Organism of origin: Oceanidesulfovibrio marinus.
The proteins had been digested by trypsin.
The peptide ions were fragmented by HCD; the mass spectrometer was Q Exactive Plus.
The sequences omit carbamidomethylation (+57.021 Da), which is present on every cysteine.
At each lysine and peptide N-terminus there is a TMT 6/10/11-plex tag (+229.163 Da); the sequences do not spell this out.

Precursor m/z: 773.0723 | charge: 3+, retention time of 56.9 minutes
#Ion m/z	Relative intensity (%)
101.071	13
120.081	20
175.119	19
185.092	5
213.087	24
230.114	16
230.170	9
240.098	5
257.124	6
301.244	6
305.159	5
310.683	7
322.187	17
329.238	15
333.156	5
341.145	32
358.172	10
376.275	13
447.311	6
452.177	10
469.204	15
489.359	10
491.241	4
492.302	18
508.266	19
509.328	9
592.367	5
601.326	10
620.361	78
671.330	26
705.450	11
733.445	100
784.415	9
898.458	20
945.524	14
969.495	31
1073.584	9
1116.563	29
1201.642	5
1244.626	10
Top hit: VYQLPDQQFANLYWFR
Confidence: 99%
PTMs: only the fixed ones
Theoretical neutral mass: 2316.1894 Da
Precursor neutral mass: 2316.195 Da
Order not shown by the fragments: P5-D6
Labelled peaks: b4 (733.445), b3 (620.361), internal-PDQ (341.145), y7 (969.495), y8 (1116.563), y4 (671.330), internal-PD (213.087), imm(F) (120.081), y6 (898.458), y1 (175.119), y3 (508.266), b2 (492.302), y2 (322.187), internal-PDQQ (469.204), b1 (329.238), b6 (945.524), imm(Q) (101.071), a4 (705.450), y9 (1244.626), y5 (784.415), b7 (1073.584), intact tag (230.170), internal-QQ (257.124), a1 (301.244), b8 (1201.642), a3 (592.367), internal-PD-CO (185.092), internal-FAN (333.156), y2-NH3 (305.159), y3-NH3 (491.241)